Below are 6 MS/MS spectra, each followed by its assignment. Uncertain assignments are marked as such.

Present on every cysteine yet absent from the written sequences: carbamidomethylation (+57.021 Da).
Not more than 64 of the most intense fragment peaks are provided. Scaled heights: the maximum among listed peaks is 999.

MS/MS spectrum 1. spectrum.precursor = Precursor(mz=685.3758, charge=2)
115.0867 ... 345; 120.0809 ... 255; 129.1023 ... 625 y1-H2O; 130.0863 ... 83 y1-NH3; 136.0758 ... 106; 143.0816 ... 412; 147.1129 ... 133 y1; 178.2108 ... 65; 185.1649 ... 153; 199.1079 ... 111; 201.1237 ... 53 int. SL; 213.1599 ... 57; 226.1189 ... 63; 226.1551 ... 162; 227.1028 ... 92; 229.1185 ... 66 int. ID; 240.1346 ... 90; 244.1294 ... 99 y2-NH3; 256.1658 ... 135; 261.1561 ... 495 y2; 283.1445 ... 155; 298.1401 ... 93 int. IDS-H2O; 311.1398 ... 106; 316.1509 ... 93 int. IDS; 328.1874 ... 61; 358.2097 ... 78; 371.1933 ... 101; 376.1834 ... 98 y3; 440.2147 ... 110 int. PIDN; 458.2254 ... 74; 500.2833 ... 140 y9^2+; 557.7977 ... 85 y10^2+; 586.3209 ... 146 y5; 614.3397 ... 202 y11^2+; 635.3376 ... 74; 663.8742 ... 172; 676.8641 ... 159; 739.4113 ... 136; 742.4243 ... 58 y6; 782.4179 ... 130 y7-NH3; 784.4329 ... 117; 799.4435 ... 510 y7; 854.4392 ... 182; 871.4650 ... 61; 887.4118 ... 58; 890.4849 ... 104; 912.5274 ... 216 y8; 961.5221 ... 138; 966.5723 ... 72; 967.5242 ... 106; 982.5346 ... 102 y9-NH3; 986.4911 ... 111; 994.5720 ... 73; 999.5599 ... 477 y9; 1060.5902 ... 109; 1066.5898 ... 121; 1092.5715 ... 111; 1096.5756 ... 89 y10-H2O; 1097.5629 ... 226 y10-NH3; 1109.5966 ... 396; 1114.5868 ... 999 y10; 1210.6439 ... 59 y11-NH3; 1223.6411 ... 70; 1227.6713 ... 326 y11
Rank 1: [Acetyl]-VIDSLGRPIDNK isolated at M+1 [90%]
Modified residues: acetylation on the N-terminus | Share of listed intensity explained: 53% | Stretches of unproven order: P8-I9

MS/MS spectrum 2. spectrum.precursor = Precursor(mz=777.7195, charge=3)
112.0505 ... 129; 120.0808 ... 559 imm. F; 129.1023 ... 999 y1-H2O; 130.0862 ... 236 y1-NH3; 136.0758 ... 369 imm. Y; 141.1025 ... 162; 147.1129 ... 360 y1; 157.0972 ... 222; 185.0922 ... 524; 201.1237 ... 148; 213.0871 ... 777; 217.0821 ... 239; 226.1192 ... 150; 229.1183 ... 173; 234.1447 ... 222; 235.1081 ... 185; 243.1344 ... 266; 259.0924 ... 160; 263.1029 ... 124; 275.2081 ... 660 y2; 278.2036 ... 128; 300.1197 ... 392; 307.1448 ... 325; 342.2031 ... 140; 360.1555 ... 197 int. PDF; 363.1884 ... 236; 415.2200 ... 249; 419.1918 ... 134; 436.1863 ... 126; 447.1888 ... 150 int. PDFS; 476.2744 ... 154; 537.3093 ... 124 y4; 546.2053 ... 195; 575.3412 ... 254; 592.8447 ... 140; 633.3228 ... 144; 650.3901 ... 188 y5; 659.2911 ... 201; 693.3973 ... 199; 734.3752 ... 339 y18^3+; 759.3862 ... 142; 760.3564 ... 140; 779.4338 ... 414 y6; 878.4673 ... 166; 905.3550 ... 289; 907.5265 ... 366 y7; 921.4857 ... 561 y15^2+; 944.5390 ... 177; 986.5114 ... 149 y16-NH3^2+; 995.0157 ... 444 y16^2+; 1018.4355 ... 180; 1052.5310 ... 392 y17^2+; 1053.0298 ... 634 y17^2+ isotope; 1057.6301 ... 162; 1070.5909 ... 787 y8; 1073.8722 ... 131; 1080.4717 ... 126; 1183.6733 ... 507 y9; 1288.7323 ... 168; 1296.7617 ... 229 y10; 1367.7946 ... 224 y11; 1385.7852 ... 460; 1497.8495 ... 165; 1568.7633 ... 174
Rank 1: [Acetyl]-SPDFSEEEALIYKEIFDKK isolated at M+1 [99%]
Modified residues: acetylation on the N-terminus | Share of listed intensity explained: 50% | Stretches of unproven order: S5-E8, F16-D17

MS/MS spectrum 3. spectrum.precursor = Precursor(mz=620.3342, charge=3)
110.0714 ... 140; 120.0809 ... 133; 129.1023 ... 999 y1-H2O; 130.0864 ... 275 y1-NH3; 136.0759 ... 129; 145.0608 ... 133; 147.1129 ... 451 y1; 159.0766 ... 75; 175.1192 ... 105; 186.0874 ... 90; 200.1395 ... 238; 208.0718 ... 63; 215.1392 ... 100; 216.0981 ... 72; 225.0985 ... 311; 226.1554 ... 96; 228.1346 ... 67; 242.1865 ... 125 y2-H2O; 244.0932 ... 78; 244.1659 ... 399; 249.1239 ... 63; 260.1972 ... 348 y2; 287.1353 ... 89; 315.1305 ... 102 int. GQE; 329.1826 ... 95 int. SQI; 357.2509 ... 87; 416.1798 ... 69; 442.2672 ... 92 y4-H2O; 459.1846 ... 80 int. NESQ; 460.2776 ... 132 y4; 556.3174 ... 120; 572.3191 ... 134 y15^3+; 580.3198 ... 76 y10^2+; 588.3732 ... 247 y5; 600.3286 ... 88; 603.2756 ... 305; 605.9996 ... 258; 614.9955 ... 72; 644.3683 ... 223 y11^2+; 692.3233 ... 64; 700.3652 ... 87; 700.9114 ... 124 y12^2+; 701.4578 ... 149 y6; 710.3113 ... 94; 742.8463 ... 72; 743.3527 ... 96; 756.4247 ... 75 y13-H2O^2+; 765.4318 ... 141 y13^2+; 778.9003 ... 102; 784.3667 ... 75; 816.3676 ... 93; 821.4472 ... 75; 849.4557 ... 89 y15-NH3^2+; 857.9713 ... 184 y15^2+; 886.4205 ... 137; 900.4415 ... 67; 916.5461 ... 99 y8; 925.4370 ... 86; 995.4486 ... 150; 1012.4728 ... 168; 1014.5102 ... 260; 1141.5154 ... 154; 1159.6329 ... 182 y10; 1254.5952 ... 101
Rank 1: [Acetyl]-TGQEIKNESQIKAEIK isolated at M+1 [85%]; alternatively [Acetyl]-TGQ[Deamidated]EIKNESQIKAEIK [10%]
Modified residues: acetylation on the N-terminus | Share of listed intensity explained: 46% | Stretches of unproven order: G2-Q3, N7-E8, S9-Q10, A13-E14

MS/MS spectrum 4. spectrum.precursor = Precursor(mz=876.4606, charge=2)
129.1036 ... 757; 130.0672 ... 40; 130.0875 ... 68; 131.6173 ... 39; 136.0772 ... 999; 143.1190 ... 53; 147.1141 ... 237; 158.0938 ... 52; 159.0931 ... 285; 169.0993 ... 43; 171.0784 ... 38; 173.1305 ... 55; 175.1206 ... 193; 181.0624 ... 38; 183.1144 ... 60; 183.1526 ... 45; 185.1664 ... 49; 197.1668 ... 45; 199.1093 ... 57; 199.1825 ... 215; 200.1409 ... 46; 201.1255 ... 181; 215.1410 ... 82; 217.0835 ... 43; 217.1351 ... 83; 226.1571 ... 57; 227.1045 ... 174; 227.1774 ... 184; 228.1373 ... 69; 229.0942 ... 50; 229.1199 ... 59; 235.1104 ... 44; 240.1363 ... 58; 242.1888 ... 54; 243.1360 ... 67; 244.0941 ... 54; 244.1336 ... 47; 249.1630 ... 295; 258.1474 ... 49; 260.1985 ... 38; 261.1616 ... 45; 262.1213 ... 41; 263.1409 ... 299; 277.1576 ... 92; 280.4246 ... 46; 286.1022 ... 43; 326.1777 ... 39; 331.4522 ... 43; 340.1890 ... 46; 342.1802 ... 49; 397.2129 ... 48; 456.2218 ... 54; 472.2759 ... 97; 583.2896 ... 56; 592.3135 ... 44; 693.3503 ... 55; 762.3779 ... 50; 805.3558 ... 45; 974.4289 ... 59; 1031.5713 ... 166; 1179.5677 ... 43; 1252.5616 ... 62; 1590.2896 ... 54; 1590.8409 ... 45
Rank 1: not identified

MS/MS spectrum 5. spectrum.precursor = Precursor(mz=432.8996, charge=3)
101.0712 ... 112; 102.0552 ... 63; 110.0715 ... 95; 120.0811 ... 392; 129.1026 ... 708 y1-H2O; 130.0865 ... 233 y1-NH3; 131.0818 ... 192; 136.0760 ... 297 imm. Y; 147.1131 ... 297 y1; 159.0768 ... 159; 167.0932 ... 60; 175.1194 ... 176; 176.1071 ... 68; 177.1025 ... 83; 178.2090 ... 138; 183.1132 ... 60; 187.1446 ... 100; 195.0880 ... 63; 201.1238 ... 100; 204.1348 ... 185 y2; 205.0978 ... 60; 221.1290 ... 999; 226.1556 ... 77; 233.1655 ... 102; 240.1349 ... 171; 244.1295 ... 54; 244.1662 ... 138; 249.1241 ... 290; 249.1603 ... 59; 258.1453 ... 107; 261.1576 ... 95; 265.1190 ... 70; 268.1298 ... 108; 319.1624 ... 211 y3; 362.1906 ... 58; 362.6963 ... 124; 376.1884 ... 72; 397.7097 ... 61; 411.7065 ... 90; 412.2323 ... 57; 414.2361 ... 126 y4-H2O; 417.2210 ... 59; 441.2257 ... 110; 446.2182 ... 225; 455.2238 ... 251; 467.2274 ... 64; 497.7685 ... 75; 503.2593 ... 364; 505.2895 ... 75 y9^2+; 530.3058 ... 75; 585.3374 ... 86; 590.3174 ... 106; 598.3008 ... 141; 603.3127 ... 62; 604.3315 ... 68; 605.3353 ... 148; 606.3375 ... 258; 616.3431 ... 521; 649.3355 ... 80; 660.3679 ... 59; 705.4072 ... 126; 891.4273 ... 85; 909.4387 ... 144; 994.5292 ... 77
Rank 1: TN[Deamidated]ASKAYKIN[Deamidated]GK [98%]
Modified residues: deamidation on N2 and deamidation on N10 | Error: +3.7 ppm | Share of listed intensity explained: 21% | Stretches of unproven order: T1-A3, S4-I9

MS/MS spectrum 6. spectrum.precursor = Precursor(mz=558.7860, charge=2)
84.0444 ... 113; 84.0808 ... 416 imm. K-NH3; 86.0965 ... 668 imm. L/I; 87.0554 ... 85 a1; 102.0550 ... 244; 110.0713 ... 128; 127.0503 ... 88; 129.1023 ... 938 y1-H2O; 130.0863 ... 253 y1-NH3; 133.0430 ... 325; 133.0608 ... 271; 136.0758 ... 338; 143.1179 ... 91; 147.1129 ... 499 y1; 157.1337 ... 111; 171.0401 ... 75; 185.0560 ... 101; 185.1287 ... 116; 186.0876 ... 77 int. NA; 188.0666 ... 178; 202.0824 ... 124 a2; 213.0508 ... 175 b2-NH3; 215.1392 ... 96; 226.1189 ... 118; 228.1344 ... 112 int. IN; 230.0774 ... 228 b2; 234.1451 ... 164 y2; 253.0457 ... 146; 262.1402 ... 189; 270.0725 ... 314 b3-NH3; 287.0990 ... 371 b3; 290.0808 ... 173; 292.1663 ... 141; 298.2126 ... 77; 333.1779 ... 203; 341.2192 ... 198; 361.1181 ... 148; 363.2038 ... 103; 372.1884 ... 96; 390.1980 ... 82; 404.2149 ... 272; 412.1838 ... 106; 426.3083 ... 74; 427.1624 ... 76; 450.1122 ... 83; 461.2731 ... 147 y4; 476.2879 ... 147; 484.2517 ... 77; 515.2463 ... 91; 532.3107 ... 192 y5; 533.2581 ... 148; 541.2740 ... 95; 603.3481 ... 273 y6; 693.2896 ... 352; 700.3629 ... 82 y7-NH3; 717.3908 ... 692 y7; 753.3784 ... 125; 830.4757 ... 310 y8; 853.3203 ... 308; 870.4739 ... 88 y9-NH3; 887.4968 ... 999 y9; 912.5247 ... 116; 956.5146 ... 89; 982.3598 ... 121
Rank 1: NN[Deamidated]GINAANLSK [80%]; alternatively N[Deamidated]NGINAANLSK [20%]

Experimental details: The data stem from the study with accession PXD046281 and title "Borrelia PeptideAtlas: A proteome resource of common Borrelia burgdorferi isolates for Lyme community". Organism(s): Borreliella burgdorferi. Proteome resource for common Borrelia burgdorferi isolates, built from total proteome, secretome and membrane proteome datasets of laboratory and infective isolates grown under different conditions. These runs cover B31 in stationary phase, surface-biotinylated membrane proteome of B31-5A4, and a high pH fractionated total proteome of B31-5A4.